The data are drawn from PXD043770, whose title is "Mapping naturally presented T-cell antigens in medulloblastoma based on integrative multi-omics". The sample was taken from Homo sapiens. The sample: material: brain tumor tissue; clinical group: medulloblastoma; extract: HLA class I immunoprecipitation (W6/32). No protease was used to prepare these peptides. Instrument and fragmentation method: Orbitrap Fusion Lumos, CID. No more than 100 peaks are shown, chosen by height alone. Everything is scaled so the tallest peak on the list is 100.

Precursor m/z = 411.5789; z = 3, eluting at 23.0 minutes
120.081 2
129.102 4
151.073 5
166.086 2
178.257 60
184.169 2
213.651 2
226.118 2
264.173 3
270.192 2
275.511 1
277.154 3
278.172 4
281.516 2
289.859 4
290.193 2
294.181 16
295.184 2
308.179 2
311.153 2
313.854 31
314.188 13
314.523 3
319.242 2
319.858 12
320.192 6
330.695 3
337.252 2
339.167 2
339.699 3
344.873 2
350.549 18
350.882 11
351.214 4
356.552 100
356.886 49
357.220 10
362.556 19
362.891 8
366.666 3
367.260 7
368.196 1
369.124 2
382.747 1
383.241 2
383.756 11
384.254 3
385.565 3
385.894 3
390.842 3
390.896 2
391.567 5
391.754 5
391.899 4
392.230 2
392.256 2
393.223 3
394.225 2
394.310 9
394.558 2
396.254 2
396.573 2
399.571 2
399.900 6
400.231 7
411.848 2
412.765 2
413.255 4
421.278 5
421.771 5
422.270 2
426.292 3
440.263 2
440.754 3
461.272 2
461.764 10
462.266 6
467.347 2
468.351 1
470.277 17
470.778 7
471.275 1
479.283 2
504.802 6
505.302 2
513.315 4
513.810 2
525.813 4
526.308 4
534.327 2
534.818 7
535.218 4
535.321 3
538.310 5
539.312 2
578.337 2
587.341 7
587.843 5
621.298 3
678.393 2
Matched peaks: 470.277 b7(2+), 294.181 y2, 461.764 b7-17(2+), 470.778 b7(2+)+i, 462.266 b7-17(2+)+i, 538.310 b4-17, 525.813 b8-17(2+), 278.172 b4(2+), 277.154 y2-17, 426.292 b3, 339.699 y5(2+), 330.695 y5-18(2+), 678.393 y5, 166.086 y1, 534.327 b8(2+), 461.272 b7-18(2+), 213.651 b3(2+), 120.081 immonium F, 270.192 b2, 295.184 y2+i, 539.312 b4-17+i
Likeliest peptide: RIREIRDKF
Confidence: secure, 99%
Other contenders: nothing close
Chemical formula: C54H93N19O14
Theoretical neutral mass: 1231.7149 Da
Intensity explained: 15%
Cleavages seen: 5 of 8
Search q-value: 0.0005
From protein: Vigilin (HDLBP, Q00341)
Measured neutral mass: 1231.715 Da
Order not fixed by the main ion series: R1-I2, I5-D7